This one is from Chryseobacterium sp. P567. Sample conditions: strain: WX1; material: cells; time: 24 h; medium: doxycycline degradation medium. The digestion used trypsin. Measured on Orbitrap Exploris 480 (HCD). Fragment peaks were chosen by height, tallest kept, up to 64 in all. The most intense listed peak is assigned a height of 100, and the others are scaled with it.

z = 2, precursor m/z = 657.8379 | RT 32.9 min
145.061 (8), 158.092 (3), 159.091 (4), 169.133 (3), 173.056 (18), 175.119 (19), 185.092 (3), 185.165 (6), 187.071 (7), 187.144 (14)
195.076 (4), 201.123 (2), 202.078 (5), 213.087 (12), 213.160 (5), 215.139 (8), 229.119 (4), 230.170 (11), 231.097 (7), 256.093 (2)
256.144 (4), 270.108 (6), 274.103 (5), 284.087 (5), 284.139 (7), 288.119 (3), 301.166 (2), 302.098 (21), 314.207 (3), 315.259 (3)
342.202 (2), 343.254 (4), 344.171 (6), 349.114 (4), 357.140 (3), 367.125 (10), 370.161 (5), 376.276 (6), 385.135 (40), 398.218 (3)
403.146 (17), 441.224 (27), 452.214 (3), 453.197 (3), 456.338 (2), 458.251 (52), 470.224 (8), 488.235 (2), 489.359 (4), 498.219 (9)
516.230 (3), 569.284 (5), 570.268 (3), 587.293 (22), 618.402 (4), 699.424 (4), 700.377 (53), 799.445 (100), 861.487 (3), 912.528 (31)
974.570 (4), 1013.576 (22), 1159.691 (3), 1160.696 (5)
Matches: {"DGETIVIEPWR": "secure"}
Formula: C59H91N15O19
Theoretical neutral mass: 1313.6616 Da
Mass error: -0.2 ppm
Measured neutral mass: 1313.661 Da
Order taken from the database: D1-G2, P9-W10
Ion assignments: 175.119 is y1; 458.251 is y3; 587.293 is y4; 700.377 is y5; 799.445 is y6; 912.528 is y7; 1013.576 is y8; 173.056 is b2; 302.098 is b3; 403.146 is b4; 516.230 is b5; 158.092 is y1-NH3; 344.171 is y2-NH3; 441.224 is y3-NH3; 569.284 is y4-H2O; 570.268 is y4-NH3; 284.087 is b3-H2O; 385.135 is b4-H2O; 498.219 is b5-H2O; 145.061 is a2; 274.103 is a3; 488.235 is a5; 185.165 is IV-CO internal; 187.071 is GE internal; 187.144 is TI-CO internal; 213.087 is ET-H2O internal; 213.160 is IV internal; 215.139 is TI internal; 231.097 is ET internal; 256.144 is PW-CO internal; 270.108 is GET-H2O internal; 284.139 is PW internal; 288.119 is GET internal; 314.207 is TIV internal; 342.202 is VIE internal; 159.091 is W immonium